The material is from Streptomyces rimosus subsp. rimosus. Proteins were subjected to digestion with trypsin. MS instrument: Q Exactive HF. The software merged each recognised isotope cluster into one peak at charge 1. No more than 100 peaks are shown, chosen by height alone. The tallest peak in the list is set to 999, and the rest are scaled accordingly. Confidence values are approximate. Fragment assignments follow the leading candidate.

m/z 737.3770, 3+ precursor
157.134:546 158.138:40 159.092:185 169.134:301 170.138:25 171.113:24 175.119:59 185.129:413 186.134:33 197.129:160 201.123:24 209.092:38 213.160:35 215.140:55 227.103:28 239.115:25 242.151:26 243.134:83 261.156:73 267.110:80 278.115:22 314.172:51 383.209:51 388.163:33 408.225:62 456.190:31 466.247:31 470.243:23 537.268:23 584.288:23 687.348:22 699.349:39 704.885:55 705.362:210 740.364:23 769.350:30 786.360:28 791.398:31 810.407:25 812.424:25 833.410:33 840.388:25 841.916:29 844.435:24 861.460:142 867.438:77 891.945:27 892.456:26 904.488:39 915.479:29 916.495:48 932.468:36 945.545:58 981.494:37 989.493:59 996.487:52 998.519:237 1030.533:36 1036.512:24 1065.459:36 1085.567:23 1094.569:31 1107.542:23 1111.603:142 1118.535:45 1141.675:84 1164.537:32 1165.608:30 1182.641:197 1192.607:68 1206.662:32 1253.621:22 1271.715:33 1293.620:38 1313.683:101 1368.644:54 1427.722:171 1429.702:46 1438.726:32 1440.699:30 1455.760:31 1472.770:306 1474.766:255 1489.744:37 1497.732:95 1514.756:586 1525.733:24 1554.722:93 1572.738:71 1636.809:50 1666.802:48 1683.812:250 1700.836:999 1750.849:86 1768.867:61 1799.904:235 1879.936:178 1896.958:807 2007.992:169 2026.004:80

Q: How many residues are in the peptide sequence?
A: Length: 19 residues.

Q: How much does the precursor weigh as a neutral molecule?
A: Taking the proton mass 1.00728 off the m/z and then multiplying by 3 gives 2209.109 Da.

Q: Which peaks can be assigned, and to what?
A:
m/z 261.156: y2 +NK
m/z 408.225: y3 +F
m/z 537.268: y4 +E
m/z 705.362: y6 +PA
m/z 861.460: y7 +R
m/z 998.519: y8 +H
m/z 1111.603: y9 +L
m/z 1182.641: y10 +A
m/z 1313.683: y11 +M
m/z 1427.722: y12 +N
m/z 1514.756: y13 +S
m/z 1700.836: y14 +W
m/z 1799.904: y15 +V
m/z 1896.958: y16 +P
m/z 2026.004: y17 +E
m/z 185.129: b2 +AL
m/z 314.172: b3 +E
m/z 687.348: y6-H2O
m/z 844.435: y7-NH3
m/z 981.494: y8-NH3
m/z 1094.569: y9-NH3
m/z 1165.608: y10-NH3
m/z 1497.732: y13-NH3
m/z 1683.812: y14-NH3
m/z 841.916: y14-H2O^2+
m/z 891.945: y15-NH3^2+
m/z 1879.936: y16-NH3
m/z 2007.992: y17-H2O
m/z 157.134: a2
m/z 169.134: int. PV-CO
m/z 197.129: int. PV
m/z 209.092: int. EP-H2O
m/z 215.140: int. LE-CO
m/z 227.103: int. EP
m/z 243.134: int. LE
m/z 383.209: int. PVW
m/z 388.163: int. WSN
m/z 470.243: int. PVWS
m/z 584.288: int. PVWSN
m/z 159.092: Imm-W
m/z 158.138: a2 isotope
m/z 170.138: int. PV-CO isotope
m/z 186.134: b2 isotope

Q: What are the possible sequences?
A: ALEPVWSNMALHRPAEFNK
How sure: very strong

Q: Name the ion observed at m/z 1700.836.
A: What appears at m/z 1700.836 is y14, namely the last 14 residues (WSNMALHRPAEFNK), charge 1+.

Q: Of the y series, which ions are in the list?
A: y2, y3, y4, y6, y7, y8, y9, y10, y11, y12, y13, y14, y15, y16 and y17.

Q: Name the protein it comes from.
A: Coproheme decarboxylase (cld, A0ABY3YWL2), residues 107 to 125.